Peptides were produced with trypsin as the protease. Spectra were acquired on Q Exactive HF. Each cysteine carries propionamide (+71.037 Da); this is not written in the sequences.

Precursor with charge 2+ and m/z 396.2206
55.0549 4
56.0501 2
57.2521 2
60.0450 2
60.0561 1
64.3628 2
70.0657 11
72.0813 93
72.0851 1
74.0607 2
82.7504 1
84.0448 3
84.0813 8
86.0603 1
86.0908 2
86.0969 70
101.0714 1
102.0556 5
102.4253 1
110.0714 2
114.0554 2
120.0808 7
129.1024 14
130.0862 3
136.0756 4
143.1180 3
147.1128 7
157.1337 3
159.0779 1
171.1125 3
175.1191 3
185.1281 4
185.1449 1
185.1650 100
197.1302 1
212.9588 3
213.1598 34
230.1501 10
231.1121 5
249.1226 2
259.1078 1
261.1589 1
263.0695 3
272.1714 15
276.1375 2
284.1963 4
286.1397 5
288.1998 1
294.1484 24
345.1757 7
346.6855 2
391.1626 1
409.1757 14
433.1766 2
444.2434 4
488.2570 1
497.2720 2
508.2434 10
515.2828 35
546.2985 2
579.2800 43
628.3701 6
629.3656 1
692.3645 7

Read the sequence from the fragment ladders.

The precursor at m/z 396.2206, charge 2+, has a neutral mass of 790.427 Da.

y ladder (C-terminus first), start = water + proton (19.018):
y1 147.1128: +128.0950 = K
y2 294.1484: +147.0356 = M(+15.99)
y3 409.1757: +115.0273 = D
y4 508.2434: +99.0677 = V
y5 579.2800: +71.0366 = A
y6 692.3645: +113.0845 = L/I
Last y -> MH+ (whole peptide): 99.07 = V

b series, N-terminal end first, starting from the mass of a proton (1.007):
b2 213.1598: +212.1525 = possibly L/I + V (order not shown)
b3 284.1963: +71.0365 = A

matched_peptide = VLAVDM[+15.9949]K; calculated_mass = 790.426 Da. These steps cannot tell L from I.

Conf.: near certain, 99%
Identified fragments:
147.1128	y1
294.1484	y2
409.1757	y3
508.2434	y4
579.2800	y5
692.3645	y6
346.6855	y6(2+)
213.1598	b2
284.1963	b3
129.1024	y1-18
130.0862	y1-17
230.1501	y2-64
276.1375	y2-18
345.1757	y3-64
391.1626	y3-18
444.2434	y4-64
515.2828	y5-64
628.3701	y6-64
185.1650	a2
143.1180	internal-AV-28
157.1337	internal-LA-28
171.1125	internal-AV
185.1281	internal-LA
263.0695	internal-DM[+15.9949]
286.1397	internal-AVD
433.1766	internal-AVDM[+15.9949]
72.0813	Imm-V
84.0813	Imm-K-17
86.0969	Imm-L/I